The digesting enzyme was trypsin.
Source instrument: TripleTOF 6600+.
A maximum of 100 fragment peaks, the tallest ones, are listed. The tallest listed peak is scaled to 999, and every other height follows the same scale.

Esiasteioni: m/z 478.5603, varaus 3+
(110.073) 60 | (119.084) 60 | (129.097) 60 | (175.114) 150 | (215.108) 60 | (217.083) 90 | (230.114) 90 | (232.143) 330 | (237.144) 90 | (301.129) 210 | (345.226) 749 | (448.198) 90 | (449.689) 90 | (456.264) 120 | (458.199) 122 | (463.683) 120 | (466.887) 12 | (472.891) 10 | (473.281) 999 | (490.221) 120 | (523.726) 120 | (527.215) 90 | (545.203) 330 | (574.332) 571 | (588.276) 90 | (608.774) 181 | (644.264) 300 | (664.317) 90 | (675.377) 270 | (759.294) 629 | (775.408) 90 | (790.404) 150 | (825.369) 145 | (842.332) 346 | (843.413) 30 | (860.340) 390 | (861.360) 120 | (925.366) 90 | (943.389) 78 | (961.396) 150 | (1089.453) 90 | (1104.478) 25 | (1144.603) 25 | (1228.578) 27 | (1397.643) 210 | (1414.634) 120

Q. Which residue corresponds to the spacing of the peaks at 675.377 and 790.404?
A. The residue matching the gap of 115.027 is aspartate (D), residue mass 115.027.

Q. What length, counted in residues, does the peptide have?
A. The peptide has 12 residues.

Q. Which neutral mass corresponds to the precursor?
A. The m/z less the proton mass (1.00728), all multiplied by 3, is 1432.659 Da.

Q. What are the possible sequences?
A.
  YHDEVDTTQIGR	high, 98%

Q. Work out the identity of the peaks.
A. 110.073 -> immonium H, 217.083 -> DT internal, 230.114 -> TQ internal, 232.143 -> y2, 237.144 -> y4 2+, 301.129 -> b2, 345.226 -> y3, 456.264 -> y4-NH3, 472.891 -> parent-NH3 3+, 473.281 -> y4, 545.203 -> b4, 574.332 -> y5, 644.264 -> b5, 675.377 -> y6, 759.294 -> b6, 790.404 -> y7, 842.332 -> b7-H2O, 860.340 -> b7, 943.389 -> b8-H2O, 961.396 -> b8, 1089.453 -> b9

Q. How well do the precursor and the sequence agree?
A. Using the theoretical m/z of 478.5600, one obtains an error of +0.6 ppm.